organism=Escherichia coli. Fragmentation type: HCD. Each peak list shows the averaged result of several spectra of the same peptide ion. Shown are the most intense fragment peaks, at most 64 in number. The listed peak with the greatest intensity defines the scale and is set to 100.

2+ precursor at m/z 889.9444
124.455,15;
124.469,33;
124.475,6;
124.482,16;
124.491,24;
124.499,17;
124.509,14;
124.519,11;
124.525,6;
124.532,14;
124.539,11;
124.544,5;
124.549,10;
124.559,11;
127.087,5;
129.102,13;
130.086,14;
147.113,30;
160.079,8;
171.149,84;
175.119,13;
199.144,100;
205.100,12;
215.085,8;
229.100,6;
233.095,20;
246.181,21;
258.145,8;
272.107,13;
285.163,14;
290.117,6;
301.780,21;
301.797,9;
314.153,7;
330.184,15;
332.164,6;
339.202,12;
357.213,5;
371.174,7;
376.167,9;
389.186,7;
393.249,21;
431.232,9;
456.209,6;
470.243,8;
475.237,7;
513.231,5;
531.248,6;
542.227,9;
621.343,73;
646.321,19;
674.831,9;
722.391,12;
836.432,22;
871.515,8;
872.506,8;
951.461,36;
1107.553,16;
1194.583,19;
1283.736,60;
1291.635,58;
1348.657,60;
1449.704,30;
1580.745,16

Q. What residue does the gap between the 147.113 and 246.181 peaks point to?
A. Gap 99.068: valine (V), residue mass 99.068.

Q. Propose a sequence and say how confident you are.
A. VVMTGPSK(fo)DNTPMFVK, probability 0.99

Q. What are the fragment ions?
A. 129.10 y1-H2O, 130.09 y1-NH3, 147.11 y1, 171.15 a2, 199.14 b2, 205.10 MT-CO internal, 215.09 MT-H2O internal, 229.10 PM internal, 233.10 MT internal, 246.18 y2, 272.11 MTG-H2O internal, 290.12 MTG internal, 314.15 VMT-H2O internal, 330.18 b3, 332.16 VMT internal, 376.17 PMF internal, 389.19 VMTG internal, 393.25 y3, 431.23 b4, 456.21 PSK(fo)D internal, 470.24 b5-H2O, 475.24 PMFV internal, 621.34 y5, 646.32 y11++, 674.83 y12++, 722.39 y6, 836.43 y7, 951.46 y8, 1107.55 y9, 1194.58 y10, 1291.64 y11, 1348.66 y12, 1449.70 y13, 1580.75 y14

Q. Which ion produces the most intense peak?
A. The ion b2 accounts for m/z 199.144: the first 2 residues (VV), charge 1+.

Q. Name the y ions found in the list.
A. y1, y2, y3, y5, y6, y7, y8, y9, y10, y11, y12, y13 and y14.

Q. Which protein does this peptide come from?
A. Glyceraldehyde-3-phosphate dehydrogenase A (gapA, P0A9B2), residues 117 to 132.

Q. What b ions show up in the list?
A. b2, b3 and b4.